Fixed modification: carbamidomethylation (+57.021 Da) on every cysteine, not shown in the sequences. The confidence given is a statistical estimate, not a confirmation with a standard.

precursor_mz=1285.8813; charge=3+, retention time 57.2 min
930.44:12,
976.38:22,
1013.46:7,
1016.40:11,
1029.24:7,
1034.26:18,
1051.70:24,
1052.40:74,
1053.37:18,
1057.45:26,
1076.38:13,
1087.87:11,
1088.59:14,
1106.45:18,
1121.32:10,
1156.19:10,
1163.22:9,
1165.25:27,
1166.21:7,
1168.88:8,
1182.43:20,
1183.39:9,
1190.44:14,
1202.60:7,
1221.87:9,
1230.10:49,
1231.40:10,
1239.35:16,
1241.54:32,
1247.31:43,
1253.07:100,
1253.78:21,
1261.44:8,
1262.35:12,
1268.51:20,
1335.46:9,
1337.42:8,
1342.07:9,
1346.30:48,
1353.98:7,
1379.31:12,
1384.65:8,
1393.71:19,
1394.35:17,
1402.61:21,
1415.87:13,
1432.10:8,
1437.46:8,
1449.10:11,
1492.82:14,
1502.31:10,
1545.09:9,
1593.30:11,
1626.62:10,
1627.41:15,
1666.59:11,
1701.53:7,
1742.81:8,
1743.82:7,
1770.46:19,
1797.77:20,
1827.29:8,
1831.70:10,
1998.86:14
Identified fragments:
ion	m/z
y10	1052.40
y14	1492.82
y16	1742.81
y21^2+	1106.45
y22^2+	1156.19
y25^2+	1342.07
y30^2+	1666.59
b14	1701.53
b17	1998.86
b23^2+	1346.30
b27^2+	1545.09
y20-98^2+	1029.24
b9-98	1076.38
b13-18	1626.62
b21-18^2+	1230.10
b24-98^2+	1353.98
b24-18^2+	1393.71
b18^2+ or y21-98^2+	1057.45
b20^2+ or y12-98	1182.43
b24^2+ or b25-98^2+	1402.61
precursor-98^3+	1253.07
y10 13C	1053.37
y16 13C	1743.82
Interpretation: IES(ph)DEEEDFENKVGSPLDYSLVDLPSTNGQS(ph)PGK, 0.55 or IESDEEEDFENKVGS(ph)PLDYSLVDLPSTNGQS(ph)PGK, 0.15 or IES(ph)DEEEDFENKVGSPLDYSLVDLPS(ph)TNGQSPGK, 0.10 or IES(ph)DEEEDFENKVGSPLDYSLVDLPST(ph)NGQSPGK, 0.05
Too few site-determining ions to place the modification firmly.
Protein's organism: Mus musculus

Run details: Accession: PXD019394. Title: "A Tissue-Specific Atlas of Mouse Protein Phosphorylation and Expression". Sample species: Mus musculus. Sample details: run type: fraction series; material: testis; extract: phosphopeptides, SCX-IMAC enrichment; fraction: 3. The protease used was trypsin. Recorded with CID fragmentation (instrument: LTQ Orbitrap). Fragments were measured at unit resolution, so match them within 0.5 m/z.